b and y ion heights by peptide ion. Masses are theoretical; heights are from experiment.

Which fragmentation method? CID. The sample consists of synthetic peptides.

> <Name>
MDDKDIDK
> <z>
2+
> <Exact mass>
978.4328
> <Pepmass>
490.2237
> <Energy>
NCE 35
147.113	16 <y1>
247.075	28 <b2>
262.140	25 <y2>
303.115	4 <b5^2+>
309.676	11 <y5^2+>
359.657	13 <b6^2+>
362.102	21 <b3>
367.190	100 <y6^2+>
375.224	87 <y3>
417.171	12 <b7^2+>
424.703	76 <y7^2+>
605.224	86 <b5>
618.346	29 <y5>
718.308	21 <b6>
733.373	85 <y6>
833.335	69 <b7>
848.400	72 <y7>

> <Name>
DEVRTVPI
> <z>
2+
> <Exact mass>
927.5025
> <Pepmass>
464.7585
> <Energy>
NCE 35
132.102	1 <y1>
229.155	77 <y2>
245.077	3 <b2>
293.190	1 <y5^2+>
301.151	1 <b5^2+>
328.223	1 <y3>
342.724	1 <y6^2+>
344.145	1 <b3>
350.685	1 <b6^2+>
399.211	12 <b7^2+>
407.245	1 <y7^2+>
429.271	1 <y4>
500.246	1 <b4>
585.372	2 <y5>
601.294	1 <b5>
684.440	4 <y6>
700.362	100 <b6>
797.415	1 <b7>
813.483	1 <y7>

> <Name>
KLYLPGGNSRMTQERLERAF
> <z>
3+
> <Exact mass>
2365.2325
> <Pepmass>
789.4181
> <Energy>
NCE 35
237.123	1 <y2>
242.186	1 <b2>
308.197	1 <b5^2+>
318.179	1 <y5^2+>
365.218	1 <b7^2+>
393.224	5 <y3>
396.230	7 <y6^2+>
405.250	2 <b3>
422.240	1 <b8^2+>
460.751	1 <y7^2+>
518.334	12 <b4>
522.267	1 <y4>
524.780	1 <y8^2+>
575.304	1 <y9^2+>
609.327	1 <b11^2+>
615.386	1 <b5>
635.351	4 <y5>
640.824	3 <y10^2+>
659.850	2 <b12^2+>
672.408	1 <b6>
718.875	2 <y11^2+>
723.880	3 <b13^2+>
729.429	3 <b7>
762.391	5 <y12^2+>
791.452	1 <y6>
819.412	1 <y13^2+>
843.472	5 <b8>
847.923	1 <y14^2+>
866.452	5 <b15^2+>
876.434	5 <y15^2+>
920.495	1 <y7>
922.994	1 <b16^2+>
924.960	100 <y16^2+>
930.504	1 <b9>
981.502	11 <y17^2+>
987.515	12 <b17^2+>
1048.553	1 <y8>
1063.034	38 <y18^2+>
1065.565	1 <b18^2+>
1086.605	1 <b10>
1101.084	1 <b19^2+>
1119.576	16 <y19^2+>
1149.601	1 <y9>
1217.646	1 <b11>
1280.642	1 <y10>
1318.694	1 <b12>
1436.743	1 <y11>
1446.752	1 <b13>
1575.795	2 <b14>
1848.913	1 <y16>